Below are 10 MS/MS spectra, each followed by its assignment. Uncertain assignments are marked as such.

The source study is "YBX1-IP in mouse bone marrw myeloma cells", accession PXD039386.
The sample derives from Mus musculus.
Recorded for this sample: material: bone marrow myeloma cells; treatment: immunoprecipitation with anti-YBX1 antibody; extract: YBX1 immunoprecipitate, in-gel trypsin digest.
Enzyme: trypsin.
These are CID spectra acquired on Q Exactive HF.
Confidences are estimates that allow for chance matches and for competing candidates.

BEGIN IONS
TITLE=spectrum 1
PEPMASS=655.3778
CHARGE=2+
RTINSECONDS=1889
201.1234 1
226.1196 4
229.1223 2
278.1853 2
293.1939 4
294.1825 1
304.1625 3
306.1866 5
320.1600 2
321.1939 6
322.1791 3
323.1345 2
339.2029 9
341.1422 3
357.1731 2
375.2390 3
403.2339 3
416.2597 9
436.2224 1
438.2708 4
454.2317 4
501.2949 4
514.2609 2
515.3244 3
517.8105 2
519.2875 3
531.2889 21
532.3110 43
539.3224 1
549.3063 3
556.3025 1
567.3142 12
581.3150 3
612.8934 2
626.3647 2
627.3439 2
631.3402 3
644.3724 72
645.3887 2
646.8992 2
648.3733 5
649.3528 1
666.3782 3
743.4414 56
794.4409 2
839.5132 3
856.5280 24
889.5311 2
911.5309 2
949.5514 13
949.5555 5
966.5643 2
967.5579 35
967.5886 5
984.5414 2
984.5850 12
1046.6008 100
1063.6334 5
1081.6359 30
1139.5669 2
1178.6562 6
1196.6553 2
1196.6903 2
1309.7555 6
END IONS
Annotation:
a2	201.1234
internal-PQ	226.1196
b2	229.1223
internal-PQL	339.2029
y3	416.2597
b4-H2O	436.2224
internal-PQLV	438.2708
b4	454.2317
y4-NH3	514.2609
y4	531.2889
y9-H2O++	532.3110
a5	539.3224
b5-H2O	549.3063
b5	567.3142
y5-H2O	626.3647
y5-NH3	627.3439
y5	644.3724
b6-H2O	648.3733
b6-NH3	649.3528
b6	666.3782
y6	743.4414
y7	856.5280
y8-H2O	966.5643
y8-NH3	967.5579
y8	984.5850
y9-H2O	1063.6334
y9	1081.6359
y10-H2O	1178.6562
y10	1196.6553
p	1309.7555
Possible sequences:
1) LDPQLVLDQLR, leaning

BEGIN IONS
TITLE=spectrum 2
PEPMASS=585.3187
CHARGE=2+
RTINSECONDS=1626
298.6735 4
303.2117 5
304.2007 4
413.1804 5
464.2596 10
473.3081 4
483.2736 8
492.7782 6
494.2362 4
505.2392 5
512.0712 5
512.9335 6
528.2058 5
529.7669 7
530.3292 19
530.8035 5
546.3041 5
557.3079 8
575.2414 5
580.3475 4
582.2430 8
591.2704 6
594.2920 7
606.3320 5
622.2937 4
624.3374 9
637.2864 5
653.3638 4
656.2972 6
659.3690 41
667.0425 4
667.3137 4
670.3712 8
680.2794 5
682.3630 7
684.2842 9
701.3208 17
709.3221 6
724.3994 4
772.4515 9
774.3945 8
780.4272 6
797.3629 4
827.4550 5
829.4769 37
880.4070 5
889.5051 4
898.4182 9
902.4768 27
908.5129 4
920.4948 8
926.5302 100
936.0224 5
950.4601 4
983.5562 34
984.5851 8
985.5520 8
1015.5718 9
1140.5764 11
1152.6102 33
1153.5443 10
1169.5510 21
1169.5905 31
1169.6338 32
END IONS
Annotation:
y5	473.3081
y11-H2O++	483.2736
y6	530.3292
b6-H2O	622.2937
y7	659.3690
y8	772.4515
y9	829.4769
y10-H2O	908.5129
y10	926.5302
y11	983.5562
p	1169.6338
Possible sequences:
1) WGPGLEGGIVGK, confident
Modifications: none; Intensity explained: 41%; Cleavages seen: 7 of 11; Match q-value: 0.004

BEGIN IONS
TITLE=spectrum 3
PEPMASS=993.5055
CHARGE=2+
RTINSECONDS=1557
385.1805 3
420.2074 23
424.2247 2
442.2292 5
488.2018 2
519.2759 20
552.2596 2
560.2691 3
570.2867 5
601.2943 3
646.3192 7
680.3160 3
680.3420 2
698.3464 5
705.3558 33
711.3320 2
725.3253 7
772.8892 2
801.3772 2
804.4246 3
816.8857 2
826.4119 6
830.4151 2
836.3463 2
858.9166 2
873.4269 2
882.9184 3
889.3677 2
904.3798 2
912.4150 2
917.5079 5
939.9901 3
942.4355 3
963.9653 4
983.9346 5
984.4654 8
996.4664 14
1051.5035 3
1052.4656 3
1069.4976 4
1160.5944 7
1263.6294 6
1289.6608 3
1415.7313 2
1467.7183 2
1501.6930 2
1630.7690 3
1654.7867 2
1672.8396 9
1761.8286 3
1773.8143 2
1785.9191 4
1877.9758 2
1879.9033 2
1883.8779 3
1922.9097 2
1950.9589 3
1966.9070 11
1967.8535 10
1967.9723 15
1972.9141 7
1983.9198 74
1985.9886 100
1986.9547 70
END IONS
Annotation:
internal-QQQ	385.1805
y4	420.2074
b4-H2O	424.2247
b4	442.2292
y5	519.2759
b5	570.2867
b6-H2O	680.3420
b6	698.3464
y6	705.3558
y13++	772.8892
y7	804.4246
b7	826.4119
y8	917.5079
b9-NH3	1052.4656
b9	1069.4976
y10	1160.5944
b11-H2O	1263.6294
b12	1467.7183
y14	1672.8396
y15	1785.9191
p	1985.9886
Possible sequences:
1) EAIQQQQN(deam)QLVWVSEGK, leaning
2) EAIQQQQNQ(deam)LVWVSEGK, doubtful
Localization is not certain.

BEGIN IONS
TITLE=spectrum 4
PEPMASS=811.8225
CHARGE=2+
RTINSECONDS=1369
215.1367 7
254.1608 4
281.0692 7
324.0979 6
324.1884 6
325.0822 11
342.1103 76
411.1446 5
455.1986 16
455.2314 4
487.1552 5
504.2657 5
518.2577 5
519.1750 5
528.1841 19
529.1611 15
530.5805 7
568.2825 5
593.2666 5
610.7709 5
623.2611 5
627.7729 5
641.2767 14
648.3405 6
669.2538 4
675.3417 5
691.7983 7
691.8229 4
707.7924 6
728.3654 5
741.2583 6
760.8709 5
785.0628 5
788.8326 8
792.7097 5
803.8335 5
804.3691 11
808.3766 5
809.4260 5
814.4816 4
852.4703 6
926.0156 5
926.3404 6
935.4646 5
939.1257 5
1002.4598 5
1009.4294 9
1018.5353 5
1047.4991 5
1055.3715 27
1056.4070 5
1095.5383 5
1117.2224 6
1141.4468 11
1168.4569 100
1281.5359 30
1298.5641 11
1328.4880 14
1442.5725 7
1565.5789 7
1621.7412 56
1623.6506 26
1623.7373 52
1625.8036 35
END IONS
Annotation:
y2	342.1103
y3	455.1986
b10-H2O++	519.1750
b10++	528.1841
b4	529.1611
y4	568.2825
b12++	641.2767
b6	741.2583
b9	926.3404
b10	1055.3715
b11	1168.4569
b12	1281.5359
Possible sequences:
1) AC(cam)HC(cam)PDAGGELIC(cam)Y, fairly confident
Modifications: carbamidomethylation on C2, carbamidomethylation on C4 and carbamidomethylation on C13; Intensity explained: 41%; Cleavages seen: 6 of 13; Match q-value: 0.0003

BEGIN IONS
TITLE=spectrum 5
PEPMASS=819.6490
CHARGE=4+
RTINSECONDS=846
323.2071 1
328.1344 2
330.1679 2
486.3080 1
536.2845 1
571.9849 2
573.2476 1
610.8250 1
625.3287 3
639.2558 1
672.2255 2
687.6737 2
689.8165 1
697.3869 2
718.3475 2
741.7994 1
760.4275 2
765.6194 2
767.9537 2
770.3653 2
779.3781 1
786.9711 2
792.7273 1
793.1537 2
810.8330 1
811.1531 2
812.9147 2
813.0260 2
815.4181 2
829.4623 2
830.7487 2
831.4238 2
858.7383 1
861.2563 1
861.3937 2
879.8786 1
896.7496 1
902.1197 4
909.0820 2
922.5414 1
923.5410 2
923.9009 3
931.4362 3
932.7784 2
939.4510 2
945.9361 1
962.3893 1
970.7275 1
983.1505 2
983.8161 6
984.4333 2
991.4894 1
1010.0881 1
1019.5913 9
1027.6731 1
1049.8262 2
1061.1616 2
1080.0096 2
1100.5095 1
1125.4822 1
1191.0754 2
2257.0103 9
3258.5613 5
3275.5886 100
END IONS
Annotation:
b3	330.1679
y15+++	571.9849
b5	573.2476
y16+++	625.3287
y6	697.3869
y14++	760.4275
b7-NH3	770.3653
y8	922.5414
b16-NH3++	962.3893
y9	1019.5913
b19	2257.0103
p	3275.5886
Possible sequences:
1) SLENETLNKEEDC(cam)H(cam)SPTSKPPKPDQPLK, doubtful
2) SLENETLNK(cam)EEDC(cam)HSPTSKPPKPDQPLK, doubtful
3) SLENETLNKE(cam)EDC(cam)HSPTSKPPKPDQPLK, doubtful
Localization is not certain.

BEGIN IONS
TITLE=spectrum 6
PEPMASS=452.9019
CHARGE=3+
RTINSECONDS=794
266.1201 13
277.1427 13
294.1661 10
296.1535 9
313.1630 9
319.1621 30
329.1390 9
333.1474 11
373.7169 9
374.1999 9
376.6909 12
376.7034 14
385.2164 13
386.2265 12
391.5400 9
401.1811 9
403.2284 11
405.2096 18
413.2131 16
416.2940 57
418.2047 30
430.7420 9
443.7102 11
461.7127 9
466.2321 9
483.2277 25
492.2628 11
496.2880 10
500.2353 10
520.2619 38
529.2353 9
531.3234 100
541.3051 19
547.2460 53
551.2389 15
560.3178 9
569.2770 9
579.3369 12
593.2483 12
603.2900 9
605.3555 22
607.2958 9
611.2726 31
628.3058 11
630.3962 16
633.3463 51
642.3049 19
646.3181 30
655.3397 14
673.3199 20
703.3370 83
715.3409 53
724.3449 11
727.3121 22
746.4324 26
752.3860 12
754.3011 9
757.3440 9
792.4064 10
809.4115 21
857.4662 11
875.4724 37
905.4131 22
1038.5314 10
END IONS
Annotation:
b2-NH3	277.1427
b2	294.1661
y2	319.1621
b6++	373.7169
b3-NH3	374.1999
internal-RPEL	496.2880
b4	520.2619
y4-H2O	593.2483
a5	605.3555
y4	611.2726
b5	633.3463
y5	724.3449
b6	746.4324
b7-H2O	857.4662
b7	875.4724
b8	1038.5314
Possible sequences:
1) HRPELIEYD(cam)K, tentative
2) HRPELIEYDK(cam), doubtful
Localization is not certain.

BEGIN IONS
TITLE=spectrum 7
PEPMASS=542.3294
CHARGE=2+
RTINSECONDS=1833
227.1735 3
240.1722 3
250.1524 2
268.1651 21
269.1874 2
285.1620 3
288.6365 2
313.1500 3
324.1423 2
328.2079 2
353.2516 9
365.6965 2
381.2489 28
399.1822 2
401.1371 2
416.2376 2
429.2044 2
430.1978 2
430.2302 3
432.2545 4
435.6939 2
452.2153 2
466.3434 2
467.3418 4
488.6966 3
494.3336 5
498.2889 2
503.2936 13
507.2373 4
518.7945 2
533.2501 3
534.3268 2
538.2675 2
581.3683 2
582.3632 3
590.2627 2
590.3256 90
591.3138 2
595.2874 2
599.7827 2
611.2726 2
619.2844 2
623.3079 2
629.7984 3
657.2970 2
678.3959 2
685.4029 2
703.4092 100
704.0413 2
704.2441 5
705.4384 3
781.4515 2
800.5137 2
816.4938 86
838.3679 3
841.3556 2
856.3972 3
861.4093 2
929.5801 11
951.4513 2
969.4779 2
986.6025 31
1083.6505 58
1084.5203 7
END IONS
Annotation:
internal-II	227.1735
a3	240.1722
b3-H2O	250.1524
b3	268.1651
a4	353.2516
b4	381.2489
y4	432.2545
b5	494.3336
y5	503.2936
b6	581.3683
y6	590.3256
y7-H2O	685.4029
y7	703.4092
y8	816.4938
y9	929.5801
y10	986.6025
p	1083.6505
Possible sequences:
1) PGIIISASAVR, confident
Modifications: none; Intensity explained: 81%; Cleavages seen: 7 of 10; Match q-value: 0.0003

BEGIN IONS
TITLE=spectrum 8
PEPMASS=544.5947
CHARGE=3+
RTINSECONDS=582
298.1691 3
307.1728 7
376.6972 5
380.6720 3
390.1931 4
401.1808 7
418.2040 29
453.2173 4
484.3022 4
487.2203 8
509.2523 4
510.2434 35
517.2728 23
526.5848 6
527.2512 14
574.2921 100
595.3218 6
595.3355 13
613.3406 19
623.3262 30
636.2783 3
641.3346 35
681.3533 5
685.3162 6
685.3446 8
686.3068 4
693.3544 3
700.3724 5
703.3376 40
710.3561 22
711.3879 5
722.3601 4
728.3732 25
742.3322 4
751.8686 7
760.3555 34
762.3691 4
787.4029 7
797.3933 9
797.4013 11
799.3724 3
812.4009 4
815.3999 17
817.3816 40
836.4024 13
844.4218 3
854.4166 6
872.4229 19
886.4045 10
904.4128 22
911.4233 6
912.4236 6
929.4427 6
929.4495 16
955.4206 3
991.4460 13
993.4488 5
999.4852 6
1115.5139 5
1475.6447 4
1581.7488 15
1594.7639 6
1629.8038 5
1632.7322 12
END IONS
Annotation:
y3-NH3	401.1808
y3	418.2040
b5-H2O	453.2173
y10-H2O++	487.2203
b6-H2O	510.2434
y4	517.2728
y5	574.2921
a7	613.3406
b7-H2O	623.3262
b7	641.3346
y6-NH3	686.3068
a8	700.3724
y6	703.3376
b8-H2O	710.3561
b8	728.3732
y16++	751.8686
y7	760.3555
a9	787.4029
b9-H2O	797.3933
y8-H2O	799.3724
b9	815.3999
y8	817.3816
a10	844.4218
b10-H2O	854.4166
b10	872.4229
y9-H2O	886.4045
y9	904.4128
b11-NH3	912.4236
b11	929.4427
y10	991.4460
b13	1115.5139
Possible sequences:
1) EGGR(me)GGISSGGEGVQDR, leaning
2) E(me)GGRGGISSGGEGVQDR, doubtful
Localization is not certain.

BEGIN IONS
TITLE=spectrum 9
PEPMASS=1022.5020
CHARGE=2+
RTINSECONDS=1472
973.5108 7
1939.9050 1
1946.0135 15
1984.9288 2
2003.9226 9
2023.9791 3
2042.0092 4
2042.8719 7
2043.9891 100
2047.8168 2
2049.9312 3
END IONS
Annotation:
p-H3PO4++	973.5108
p	2043.9891
Possible sequences:
1) RGS(ph)LELGNPSAAHLGDELK, doubtful
2) RGSLELGNPS(ph)AAHLGDELK, doubtful
Localization is not certain.

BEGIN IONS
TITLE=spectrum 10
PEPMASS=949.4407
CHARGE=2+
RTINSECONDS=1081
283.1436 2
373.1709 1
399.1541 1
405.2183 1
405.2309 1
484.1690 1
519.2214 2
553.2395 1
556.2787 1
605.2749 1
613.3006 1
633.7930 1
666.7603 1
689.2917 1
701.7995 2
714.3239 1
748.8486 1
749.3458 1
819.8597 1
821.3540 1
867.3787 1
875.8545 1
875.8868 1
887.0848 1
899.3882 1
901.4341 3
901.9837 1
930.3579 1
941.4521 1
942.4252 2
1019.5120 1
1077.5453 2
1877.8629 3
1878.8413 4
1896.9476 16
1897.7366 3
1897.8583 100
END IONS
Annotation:
b5	519.2214
y7	749.3458
b9	821.3540
y11	1077.5453
p	1897.8583
Possible sequences:
1) GPNSYSGSAGTAVGAYDAPR, tentative